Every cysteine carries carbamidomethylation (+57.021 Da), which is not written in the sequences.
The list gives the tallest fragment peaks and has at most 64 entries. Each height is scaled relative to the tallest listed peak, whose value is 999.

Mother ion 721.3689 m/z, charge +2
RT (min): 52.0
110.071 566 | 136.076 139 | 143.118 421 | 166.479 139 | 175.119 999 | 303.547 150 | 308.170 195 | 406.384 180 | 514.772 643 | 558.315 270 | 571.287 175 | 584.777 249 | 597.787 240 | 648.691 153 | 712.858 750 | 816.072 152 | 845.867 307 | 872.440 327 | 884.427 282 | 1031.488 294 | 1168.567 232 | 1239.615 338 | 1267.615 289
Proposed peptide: AVQDRANEFHVR
Confidence in the match: confident
Elemental formula: C61H96N22O19; Calculated monoisotopic mass: 1440.7222 Da; Precursor error: +0.7 ppm; Intensity explained: 72%; Backbone bonds with an ion: 6 of 11; Order not fixed by the main ion series: A1-D4, A6-E8
Peak annotations: 175.119: y1; 712.858: precursor-NH3++; 514.772: y8++; 110.071: imm. H; 143.118: a2; 1239.615: a11; 872.440: y7; 1031.488: b9; 1267.615: b11; 884.427: b8; 558.315: y4; 584.777: b10++

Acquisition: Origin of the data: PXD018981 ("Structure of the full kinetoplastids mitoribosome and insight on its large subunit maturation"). The study's record names Leishmania tarentolae and Trypanosoma cruzi cruzi. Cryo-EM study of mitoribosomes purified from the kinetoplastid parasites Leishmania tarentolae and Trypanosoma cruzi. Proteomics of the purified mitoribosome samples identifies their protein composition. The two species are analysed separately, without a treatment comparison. The digesting enzyme was trypsin. Data were collected on Q Exactive.